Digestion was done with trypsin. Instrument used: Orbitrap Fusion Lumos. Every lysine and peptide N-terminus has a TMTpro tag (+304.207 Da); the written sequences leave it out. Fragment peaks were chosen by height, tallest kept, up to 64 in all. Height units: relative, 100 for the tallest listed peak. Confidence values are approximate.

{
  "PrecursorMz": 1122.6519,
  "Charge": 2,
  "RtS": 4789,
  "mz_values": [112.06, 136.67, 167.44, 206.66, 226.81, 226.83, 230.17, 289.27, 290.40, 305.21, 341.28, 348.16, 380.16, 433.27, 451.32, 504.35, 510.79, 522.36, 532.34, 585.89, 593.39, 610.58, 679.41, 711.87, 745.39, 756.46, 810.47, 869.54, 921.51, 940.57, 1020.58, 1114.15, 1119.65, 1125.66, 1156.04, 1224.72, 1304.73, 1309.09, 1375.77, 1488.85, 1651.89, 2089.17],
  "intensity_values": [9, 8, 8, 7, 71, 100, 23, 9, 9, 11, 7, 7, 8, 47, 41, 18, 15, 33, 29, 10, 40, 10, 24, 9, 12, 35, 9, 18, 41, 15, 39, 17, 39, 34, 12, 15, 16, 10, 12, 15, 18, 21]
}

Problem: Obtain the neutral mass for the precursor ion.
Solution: Subtract 1.00728 from the m/z and multiply the result by 2: 2243.289 Da.

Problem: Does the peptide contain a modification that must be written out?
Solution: No modification to report.

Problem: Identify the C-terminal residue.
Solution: Lysine (K).

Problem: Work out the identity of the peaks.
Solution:
  451.32 y1 +K
  522.36 y2 +A
  593.39 y3 +A
  756.46 y4 +Y
  869.54 y5 +L
  940.57 y6 +A
  1125.66 y8 +GQ
  1224.72 y9 +V
  433.27 b1 +Q
  532.34 b2 +V
  679.41 b3 +F
  921.51 b6 +GGQ
  1020.58 b7 +V
  1119.65 b8 +V
  1304.73 b10 +GQ
  1375.77 b11 +A
  1488.85 b12 +L
  504.35 a2
  1114.15 precursor-NH3^2
  305.21 intact tag

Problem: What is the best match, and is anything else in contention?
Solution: QVFGGQVVGQALYAAK
ID confidence: confident